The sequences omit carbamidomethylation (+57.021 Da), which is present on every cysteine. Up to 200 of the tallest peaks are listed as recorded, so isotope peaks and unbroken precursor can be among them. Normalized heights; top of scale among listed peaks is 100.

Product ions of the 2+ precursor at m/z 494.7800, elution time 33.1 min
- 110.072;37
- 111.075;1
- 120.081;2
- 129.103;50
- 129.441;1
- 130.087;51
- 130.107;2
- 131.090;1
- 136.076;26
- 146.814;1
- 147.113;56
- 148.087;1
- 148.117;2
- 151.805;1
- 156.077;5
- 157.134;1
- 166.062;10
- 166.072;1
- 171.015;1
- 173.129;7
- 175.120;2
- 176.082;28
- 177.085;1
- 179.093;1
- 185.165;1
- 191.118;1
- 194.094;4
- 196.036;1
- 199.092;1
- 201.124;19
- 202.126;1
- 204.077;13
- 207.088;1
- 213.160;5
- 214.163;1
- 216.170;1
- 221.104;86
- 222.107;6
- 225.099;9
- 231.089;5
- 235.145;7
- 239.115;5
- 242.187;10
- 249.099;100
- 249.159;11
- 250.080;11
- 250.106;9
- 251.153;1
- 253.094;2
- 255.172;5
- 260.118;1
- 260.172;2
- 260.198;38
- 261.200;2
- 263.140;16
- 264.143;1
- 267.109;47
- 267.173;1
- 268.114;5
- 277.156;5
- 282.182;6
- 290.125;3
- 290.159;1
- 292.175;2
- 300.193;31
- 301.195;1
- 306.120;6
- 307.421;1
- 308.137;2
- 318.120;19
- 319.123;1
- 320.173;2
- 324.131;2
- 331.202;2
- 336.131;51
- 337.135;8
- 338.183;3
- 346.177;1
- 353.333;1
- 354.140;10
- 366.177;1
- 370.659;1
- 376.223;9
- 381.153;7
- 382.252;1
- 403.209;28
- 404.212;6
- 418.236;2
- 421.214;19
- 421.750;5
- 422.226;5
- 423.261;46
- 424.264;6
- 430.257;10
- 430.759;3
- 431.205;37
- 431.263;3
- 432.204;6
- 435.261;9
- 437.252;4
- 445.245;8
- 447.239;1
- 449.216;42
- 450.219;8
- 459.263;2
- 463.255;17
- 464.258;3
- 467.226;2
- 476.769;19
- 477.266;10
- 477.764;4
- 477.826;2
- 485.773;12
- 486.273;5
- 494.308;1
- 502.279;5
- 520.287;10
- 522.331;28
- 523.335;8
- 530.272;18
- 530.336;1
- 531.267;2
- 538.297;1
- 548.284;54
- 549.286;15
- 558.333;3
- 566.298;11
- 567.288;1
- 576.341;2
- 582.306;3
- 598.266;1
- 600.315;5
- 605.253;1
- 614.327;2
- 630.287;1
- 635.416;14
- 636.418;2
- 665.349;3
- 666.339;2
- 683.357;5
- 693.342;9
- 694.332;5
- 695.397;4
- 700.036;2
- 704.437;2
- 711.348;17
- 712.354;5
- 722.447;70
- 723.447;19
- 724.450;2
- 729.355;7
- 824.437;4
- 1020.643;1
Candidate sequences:
1) EHSIVYLK: 99%
Precursor error: +6.6 ppm
Backbone bonds with an ion: 7 of 7
Neutral mass: 987.545 Da
Residues the ladder does not order: none
Labelled peaks: imm H (110.07), imm H M+1 (111.08), y1-H2O (129.10), y1-NH3 (130.09), y1-H2O M+1 (130.11), y1-NH3 M+1 (131.09), imm Y (136.08), y1 (147.11), y1 M+1 (148.12), int SI-CO (173.13), int IV-CO (185.17), int SI (201.12), int SI M+1 (202.13), int HS-H2O (207.09), int IV (213.16), int IV M+1 (214.16), int HS (225.10), int VY-CO (235.15), a2 (239.12), y2-H2O (242.19), b2-H2O (249.10), int YL-CO (249.16), y2 (260.20), y2 M+1 (261.20), int VY (263.14), int VY M+1 (264.14), b2 (267.11), b2 M+1 (268.11), int YL (277.16), int SIV-H2O (282.18), int SIV (300.19), int SIV M+1 (301.20), int HSI-H2O (320.17), b3-H2O (336.13), b3-H2O M+1 (337.14), int HSI (338.18), b3 (354.14), int IVY (376.22), y3 (423.26), y3 M+1 (424.26), y7 2+ (430.26), y7 2+ M+1 (430.76), y7 2+ M+2 (431.26), int HSIV (437.25), b4-H2O (449.22), b4-H2O M+1 (450.22), int SIVY (463.26), int SIVY M+1 (464.26), b4 (467.23), parent-H2O 2+ (485.77), parent-H2O 2+ M+1 (486.27), y4 (522.33), y4 M+1 (523.34), a5 (538.30), b5-H2O (548.28), b5-H2O M+1 (549.29), b5 (566.30), y5 (635.42), y5 M+1 (636.42), y6-H2O (704.44), b6-H2O (711.35), b6-H2O M+1 (712.35), y6 (722.45), y6 M+1 (723.45), y6 M+2 (724.45), b6 (729.36), b7-H2O (824.44)

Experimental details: Organism(s): Homo sapiens. Fragmentation mode: HCD.